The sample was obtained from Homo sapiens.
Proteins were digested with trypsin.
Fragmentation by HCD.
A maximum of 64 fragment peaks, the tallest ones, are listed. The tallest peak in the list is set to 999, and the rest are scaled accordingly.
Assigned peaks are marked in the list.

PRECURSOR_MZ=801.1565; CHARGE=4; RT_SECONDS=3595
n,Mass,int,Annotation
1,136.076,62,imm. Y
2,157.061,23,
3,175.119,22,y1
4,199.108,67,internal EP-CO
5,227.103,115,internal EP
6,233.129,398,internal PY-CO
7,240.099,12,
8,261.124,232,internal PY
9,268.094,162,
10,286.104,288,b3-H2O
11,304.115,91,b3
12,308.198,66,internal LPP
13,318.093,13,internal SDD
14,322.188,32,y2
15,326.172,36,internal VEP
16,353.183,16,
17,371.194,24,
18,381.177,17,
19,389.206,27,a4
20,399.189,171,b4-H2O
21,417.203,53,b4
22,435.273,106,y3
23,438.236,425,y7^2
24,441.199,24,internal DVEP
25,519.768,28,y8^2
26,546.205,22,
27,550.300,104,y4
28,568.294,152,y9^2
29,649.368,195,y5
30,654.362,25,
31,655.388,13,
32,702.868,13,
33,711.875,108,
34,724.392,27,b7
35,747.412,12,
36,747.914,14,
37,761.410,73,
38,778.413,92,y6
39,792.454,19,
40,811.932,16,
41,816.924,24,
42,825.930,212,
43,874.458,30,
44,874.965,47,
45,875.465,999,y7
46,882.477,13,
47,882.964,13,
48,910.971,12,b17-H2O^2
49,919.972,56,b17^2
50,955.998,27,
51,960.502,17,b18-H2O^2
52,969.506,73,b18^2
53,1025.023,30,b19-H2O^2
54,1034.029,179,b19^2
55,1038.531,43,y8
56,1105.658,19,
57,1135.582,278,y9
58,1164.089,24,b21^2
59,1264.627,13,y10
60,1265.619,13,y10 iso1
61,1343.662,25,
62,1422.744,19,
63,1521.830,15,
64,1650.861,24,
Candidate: DSTLPPIPHLHSLLSDDVEPYPEVDIFR, probability 0.99
Theoretical neutral mass: 3200.6030 Da
Precursor error: -1.9 ppm
Share of listed intensity explained: 81%
Taxon: Homo sapiens
Measured neutral mass: 3200.597 Da